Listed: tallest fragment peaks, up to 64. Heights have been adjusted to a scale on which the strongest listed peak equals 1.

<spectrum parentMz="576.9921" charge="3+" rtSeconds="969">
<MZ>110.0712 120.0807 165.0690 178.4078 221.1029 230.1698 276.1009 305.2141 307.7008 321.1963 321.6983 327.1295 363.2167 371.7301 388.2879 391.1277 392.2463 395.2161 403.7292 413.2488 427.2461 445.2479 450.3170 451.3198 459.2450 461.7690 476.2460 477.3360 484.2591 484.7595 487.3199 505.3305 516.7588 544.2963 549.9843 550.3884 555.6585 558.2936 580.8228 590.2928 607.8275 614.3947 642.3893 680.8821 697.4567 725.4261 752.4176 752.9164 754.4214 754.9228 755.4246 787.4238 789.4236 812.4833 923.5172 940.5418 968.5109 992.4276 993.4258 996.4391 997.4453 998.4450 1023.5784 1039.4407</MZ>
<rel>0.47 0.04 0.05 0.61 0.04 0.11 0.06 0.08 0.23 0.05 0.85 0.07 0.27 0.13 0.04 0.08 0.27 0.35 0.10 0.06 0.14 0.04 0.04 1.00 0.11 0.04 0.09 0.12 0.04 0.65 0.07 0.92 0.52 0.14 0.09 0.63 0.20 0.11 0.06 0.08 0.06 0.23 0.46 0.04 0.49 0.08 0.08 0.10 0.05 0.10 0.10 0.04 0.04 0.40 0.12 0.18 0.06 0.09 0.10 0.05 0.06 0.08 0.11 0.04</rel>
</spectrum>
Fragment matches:
451.3198 → y1 +K(tmtpro)
550.3884 → y2 +V
697.4567 → y3 +F
812.4833 → y4 +D
940.5418 → y5 +Q
544.2963 → y6(2+) +M(ox)
392.2463 → b1 +(tmtpro)-S
505.3305 → b2 +L
642.3893 → b3 +H
321.6983 → b3(2+)
789.4236 → b4 +M(ox)
395.2161 → b4(2+)
459.2450 → b5(2+) +Q
516.7588 → b6(2+) +D
590.2928 → b7(2+) +F
923.5172 → y5-17
461.7690 → y5-18(2+)
1023.5784 → y6-64
487.3199 → b2-18
725.4261 → b4-64
968.5109 → b6-64
477.3360 → a2
614.3947 → a3
555.6585 → precursor-64(3+)
276.1009 → internal-M(ox)Q
391.1277 → internal-M(ox)QD
110.0712 → H immonium
120.0807 → F immonium
305.2141 → tag ion
Potential peptides:
1) (tmtpro)-SLHM(ox)QDFVK(tmtpro) (confidence 99%)
PTMs: a TMTpro tag on the N-terminus, oxidation on M4 and a TMTpro tag on K9
Protein's organism: Homo sapiens
Observed mass: 1727.954 Da
Residues the ladder does not order: none

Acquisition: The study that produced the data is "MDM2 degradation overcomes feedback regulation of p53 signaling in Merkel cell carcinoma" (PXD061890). Taxon: Homo sapiens. Digested with trypsin. The instrument was Orbitrap Fusion Lumos, and the fragmentation method was HCD.